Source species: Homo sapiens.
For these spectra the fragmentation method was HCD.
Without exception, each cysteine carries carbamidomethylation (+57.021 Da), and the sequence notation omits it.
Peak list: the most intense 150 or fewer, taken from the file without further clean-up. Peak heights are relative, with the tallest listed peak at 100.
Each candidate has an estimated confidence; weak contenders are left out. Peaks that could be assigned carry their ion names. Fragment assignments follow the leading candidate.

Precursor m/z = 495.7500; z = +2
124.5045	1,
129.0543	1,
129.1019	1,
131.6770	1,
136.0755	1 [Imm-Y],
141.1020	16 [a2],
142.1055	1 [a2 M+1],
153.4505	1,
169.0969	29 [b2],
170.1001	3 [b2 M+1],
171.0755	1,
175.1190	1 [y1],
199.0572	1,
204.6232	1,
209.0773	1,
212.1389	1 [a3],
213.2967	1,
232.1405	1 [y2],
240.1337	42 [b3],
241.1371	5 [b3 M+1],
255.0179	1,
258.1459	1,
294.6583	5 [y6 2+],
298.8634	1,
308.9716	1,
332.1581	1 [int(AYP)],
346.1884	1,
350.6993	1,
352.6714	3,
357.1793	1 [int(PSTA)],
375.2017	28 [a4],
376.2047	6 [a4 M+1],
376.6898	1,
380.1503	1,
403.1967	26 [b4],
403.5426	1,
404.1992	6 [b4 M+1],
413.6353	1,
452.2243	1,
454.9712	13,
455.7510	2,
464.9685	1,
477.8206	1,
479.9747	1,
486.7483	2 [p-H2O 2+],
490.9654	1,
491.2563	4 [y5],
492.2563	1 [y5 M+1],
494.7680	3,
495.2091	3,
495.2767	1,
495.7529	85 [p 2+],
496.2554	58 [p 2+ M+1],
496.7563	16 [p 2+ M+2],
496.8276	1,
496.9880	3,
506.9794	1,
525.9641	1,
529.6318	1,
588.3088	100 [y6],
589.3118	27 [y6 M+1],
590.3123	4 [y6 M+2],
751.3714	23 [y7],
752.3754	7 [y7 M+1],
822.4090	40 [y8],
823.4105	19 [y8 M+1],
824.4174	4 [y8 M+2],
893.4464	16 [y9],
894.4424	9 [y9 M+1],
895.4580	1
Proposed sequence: PAAYPSTAGR
Est. probability: 90%
Molecular formula: C43H67N13O14
Calculated mass: 989.4930 Da
Precursor mass error: -7.7 ppm
Share of listed intensity explained: 92%
Protein's organism: Homo sapiens
Order not shown by the fragments: S6-A8